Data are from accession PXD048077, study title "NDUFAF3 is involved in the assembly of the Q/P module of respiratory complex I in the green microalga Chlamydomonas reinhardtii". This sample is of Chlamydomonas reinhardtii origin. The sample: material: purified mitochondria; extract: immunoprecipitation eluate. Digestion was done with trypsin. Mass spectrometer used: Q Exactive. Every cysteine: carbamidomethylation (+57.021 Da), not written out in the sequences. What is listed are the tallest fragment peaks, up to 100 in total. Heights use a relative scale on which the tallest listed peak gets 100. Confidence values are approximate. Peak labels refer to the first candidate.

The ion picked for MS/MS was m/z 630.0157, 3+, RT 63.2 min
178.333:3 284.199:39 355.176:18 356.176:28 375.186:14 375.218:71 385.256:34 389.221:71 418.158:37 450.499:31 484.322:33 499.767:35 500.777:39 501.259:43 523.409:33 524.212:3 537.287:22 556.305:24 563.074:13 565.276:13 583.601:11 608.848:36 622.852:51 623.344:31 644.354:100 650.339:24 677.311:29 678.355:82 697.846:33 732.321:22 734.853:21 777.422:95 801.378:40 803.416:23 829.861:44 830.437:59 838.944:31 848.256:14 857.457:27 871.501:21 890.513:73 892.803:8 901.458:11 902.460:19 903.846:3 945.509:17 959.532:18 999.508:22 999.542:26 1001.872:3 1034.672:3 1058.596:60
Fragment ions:
| m/z | ion |
|---|---|
| 385.256 | y3 +PLR |
| 484.322 | y4 +V |
| 644.354 | y5 +C |
| 830.437 | y6 +W |
| 901.458 | y7 +A |
| 499.767 | y8^2+ +P |
| 556.305 | y9^2+ +L |
| 284.199 | b3 +LVA |
| 678.355 | b6 +EHQ |
| 777.422 | b7 +V |
| 389.221 | b7^2+ |
| 890.513 | b8 +L |
| 1058.596 | b10 +PA |
| 622.852 | b11^2+ +W |
| 857.457 | b15^2+ |
| 355.176 | internal-PAW |
ID: LVAEHQVLPAWCVPLR (confidence 99%)
Molecular formula: C87H138N24O21S
Calculated mass: 1887.0189 Da
Mass error: +3.4 ppm
Bonds covered: 10 of 15
Precursor neutral mass: 1887.025 Da
Stretches of unproven order: L1-A3, E4-Q6, P14-L15